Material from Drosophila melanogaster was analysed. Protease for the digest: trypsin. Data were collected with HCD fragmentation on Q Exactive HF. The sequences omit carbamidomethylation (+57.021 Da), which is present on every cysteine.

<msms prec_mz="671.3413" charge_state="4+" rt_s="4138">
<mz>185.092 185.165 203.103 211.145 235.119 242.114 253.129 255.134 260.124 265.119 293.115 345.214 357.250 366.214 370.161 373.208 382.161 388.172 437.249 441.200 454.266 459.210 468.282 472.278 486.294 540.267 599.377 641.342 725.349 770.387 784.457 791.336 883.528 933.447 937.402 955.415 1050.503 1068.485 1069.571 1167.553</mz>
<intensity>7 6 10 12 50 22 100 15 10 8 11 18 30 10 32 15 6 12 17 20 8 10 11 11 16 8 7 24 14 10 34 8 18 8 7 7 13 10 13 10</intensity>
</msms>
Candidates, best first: {"TTGIVLDSGDGVSHTVPIYEGFALPH": "90%"}
Modified residues: none; Calculated mass: 2681.3337 Da; Precursor mass error: +0.9 ppm; Backbone bonds with an ion: 10 of 25; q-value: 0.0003; Organism: Drosophila melanogaster; Neutral mass: 2681.336 Da; Specificity: one end was not made by the enzyme; Order taken from the database: L6-I18, G21-F22, P25-H26
Peak labels: 185.092 (b(2)-H2O), 203.103 (b(2)), 235.119 (y(2)-H2O), 242.114 (b(3)-H2O), 253.129 (y(2)), 260.124 (b(3)), 345.214 (a(4)), 366.214 (y(3)), 373.208 (b(4)), 437.249 (y(4)), 454.266 (b(5)-H2O), 472.278 (b(5)), 641.342 (y(6)), 770.387 (y(7)), 933.447 (y(8))